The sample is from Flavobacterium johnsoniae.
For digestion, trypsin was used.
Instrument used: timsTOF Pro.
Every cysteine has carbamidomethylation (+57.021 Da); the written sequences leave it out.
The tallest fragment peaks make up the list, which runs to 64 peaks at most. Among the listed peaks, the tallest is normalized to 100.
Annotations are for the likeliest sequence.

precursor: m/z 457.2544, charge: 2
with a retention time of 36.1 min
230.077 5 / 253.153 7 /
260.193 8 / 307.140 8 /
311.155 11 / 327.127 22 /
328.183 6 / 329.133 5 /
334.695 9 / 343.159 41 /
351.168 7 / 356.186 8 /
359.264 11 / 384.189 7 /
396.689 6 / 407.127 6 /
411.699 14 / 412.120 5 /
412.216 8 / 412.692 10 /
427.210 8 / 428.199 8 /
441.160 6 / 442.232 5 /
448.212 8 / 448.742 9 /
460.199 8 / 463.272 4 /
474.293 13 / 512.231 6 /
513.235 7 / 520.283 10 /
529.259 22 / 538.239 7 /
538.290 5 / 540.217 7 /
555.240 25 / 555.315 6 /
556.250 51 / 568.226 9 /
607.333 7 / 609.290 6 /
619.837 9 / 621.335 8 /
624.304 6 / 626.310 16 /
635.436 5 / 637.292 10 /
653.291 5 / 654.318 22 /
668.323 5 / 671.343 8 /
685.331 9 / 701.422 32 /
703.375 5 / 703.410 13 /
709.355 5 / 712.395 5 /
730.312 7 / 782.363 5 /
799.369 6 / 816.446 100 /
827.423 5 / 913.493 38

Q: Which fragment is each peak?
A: 260.193 = y2+ | 327.127 = b3+ | 343.159 = DNI internal | 359.264 = y3+ | 442.232 = NIDV internal | 448.742 = prec-NH3++ | 474.293 = y4+ | 555.240 = b5+ | 626.310 = a6+ | 637.292 = b6-NH3+ | 654.318 = b6+ | 701.422 = y6+ | 816.446 = y7+ | 913.493 = prec+

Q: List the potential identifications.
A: PDNIDVLK
Assignment confidence: 99%